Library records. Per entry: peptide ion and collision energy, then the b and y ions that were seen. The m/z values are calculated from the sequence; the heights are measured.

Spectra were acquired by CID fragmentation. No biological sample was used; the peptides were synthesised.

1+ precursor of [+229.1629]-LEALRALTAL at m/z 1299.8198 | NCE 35
472.297 15 "b2"
488.308 1 "y5"
543.334 18 "b3"
644.409 5 "y6"
656.418 18 "b4"
757.493 4 "y7"
812.519 27 "b5"
828.530 70 "y8"
883.556 7 "b6"
957.573 3 "y9"
996.640 9 "b7"
1097.688 17 "b8"
1168.725 100 "b9"

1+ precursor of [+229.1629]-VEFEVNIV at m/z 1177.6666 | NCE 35
458.281 7 "b2"
605.350 7 "b3"
734.392 35 "b4"
833.461 37 "b5"
947.504 64 "b6"
1060.588 100 "b7"

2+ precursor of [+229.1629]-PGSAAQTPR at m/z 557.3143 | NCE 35
175.119 39 "y1"
272.172 17 "y2"
327.223 3 "b1"
373.219 5 "y3"
384.244 14 "b2"
471.276 14 "b3"
501.278 9 "y4"
542.314 100 "b4"
572.315 10 "y5"
613.351 25 "b5"
643.352 12 "y6"
730.384 13 "y7"
741.409 51 "b6"
787.406 23 "y8"
842.457 60 "b7"
939.510 18 "b8"

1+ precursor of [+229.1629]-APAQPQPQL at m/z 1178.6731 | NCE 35
357.213 13 "y3"
398.260 2 "b2"
469.297 9 "b3"
582.325 34 "y5"
597.356 89 "b4"
694.409 3 "b5"
710.383 4 "y6"
822.467 100 "b6"
878.473 82 "y8"
919.520 2 "b7"
1047.578 26 "b8"

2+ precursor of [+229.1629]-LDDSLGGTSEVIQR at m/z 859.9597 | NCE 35
303.178 1 "y2"
343.254 7 "b1"
416.262 4 "y3"
458.281 37 "b2"
515.330 18 "y4"
573.308 94 "b3"
644.373 3 "y5"
660.340 14 "b4"
731.405 5 "y6"
773.424 20 "b5"
830.446 12 "b6"
832.452 5 "y7"
887.467 7 "b7"
889.474 10 "y8"
946.495 28 "y9"
988.515 6 "b8"
1059.579 9 "y10"
1075.547 2 "b9"
1146.611 100 "y11"
1204.589 19 "b10"
1261.638 30 "y12"
1303.658 14 "b11"
1376.665 15 "y13"
1416.742 7 "b12"
1544.801 9 "b13"

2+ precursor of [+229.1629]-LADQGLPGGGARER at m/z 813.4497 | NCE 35
304.162 1 "y2"
343.254 6 "b1"
400.212 1 "y8++"
414.291 7 "b2"
529.318 100 "b3"
531.300 2 "y4"
549.294 24 "y11++"
588.321 1 "y5"
606.808 2 "y12++"
642.326 2 "y13++"
645.343 3 "y6"
657.377 4 "b4"
661.873 3 "b12++"
714.398 7 "b5"
726.394 23 "b13++"
799.417 13 "y8"
827.482 12 "b6"
912.501 1 "y9"
924.535 5 "b7"
969.522 3 "y10"
981.557 6 "b8"
1038.578 3 "b9"
1097.581 63 "y11"
1212.608 2 "y12"
1283.645 1 "y13"
1322.738 2 "b12"
1451.780 13 "b13"

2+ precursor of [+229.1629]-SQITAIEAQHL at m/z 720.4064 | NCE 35
269.161 25 "y2"
317.202 2 "b1"
397.219 3 "y3"
441.738 1 "y8++"
445.261 5 "b2"
468.257 12 "y4"
558.345 12 "b3"
562.309 3 "y10++"
597.299 13 "y5"
654.859 100 "b10++"
659.393 10 "b4"
710.383 11 "y6"
730.430 26 "b5"
781.420 4 "y7"
843.514 35 "b6"
882.468 5 "y8"
972.556 39 "b7"
995.552 2 "y9"
1043.593 29 "b8"
1123.611 2 "y10"
1171.652 98 "b9"

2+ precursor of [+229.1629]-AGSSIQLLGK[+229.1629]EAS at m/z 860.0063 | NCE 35
301.207 8 "b1"
358.229 5 "b2"
417.250 4 "y6++"
445.261 8 "b3"
473.792 3 "y7++"
532.293 17 "b4"
537.821 2 "y8++"
594.363 2 "y9++"
637.880 3 "y10++"
645.377 25 "b5"
663.387 10 "y4"
681.396 4 "y11++"
707.445 60 "b10++"
709.906 9 "y12++"
720.409 46 "y5"
771.966 100 "b11++"
773.435 53 "b6"
807.485 97 "b12++"
833.493 41 "y6"
886.520 31 "b7"
946.577 22 "y7"
999.604 29 "b8"
1056.625 17 "b9"
1074.636 20 "y8"
1187.720 6 "y9"
1274.752 8 "y10"
1361.784 5 "y11"
1418.805 10 "y12"

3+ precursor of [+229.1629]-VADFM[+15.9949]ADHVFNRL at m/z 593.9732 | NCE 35
393.224 54 "y6++"
402.246 15 "y3"
450.738 8 "y7++"
486.257 8 "y8++"
515.303 77 "b3"
549.314 85 "y4"
559.774 8 "y9++"
566.768 100 "b8++"
616.303 31 "b9++"
633.308 62 "y10++"
648.383 46 "y5"
662.371 31 "b4"
689.837 8 "b10++"
785.442 23 "y6"
900.469 8 "y7"
995.471 23 "b7"

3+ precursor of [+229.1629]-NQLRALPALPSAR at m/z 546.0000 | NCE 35
167.098 2 "y3++"
175.119 9 "y1"
246.156 1 "y2"
333.188 2 "y3"
344.213 4 "b1"
356.211 9 "y7++"
371.232 35 "b4++"
406.751 17 "b5++"
412.753 13 "y8++"
430.241 25 "y4"
448.272 1 "y9++"
463.293 24 "b6++"
472.272 17 "b2"
511.819 15 "b7++"
526.322 8 "y10++"
547.338 3 "b8++"
582.864 5 "y11++"
585.356 10 "b3"
603.880 100 "b9++"
614.362 11 "y6"
646.893 5 "y12++"
652.406 7 "b10++"
695.922 49 "b11++"
711.415 75 "y7"
731.441 32 "b12++"
741.457 44 "b4"
812.494 1 "b5"
824.499 10 "y8"
895.536 15 "y9"
925.578 4 "b6"
1093.668 3 "b8"
1206.752 4 "b9"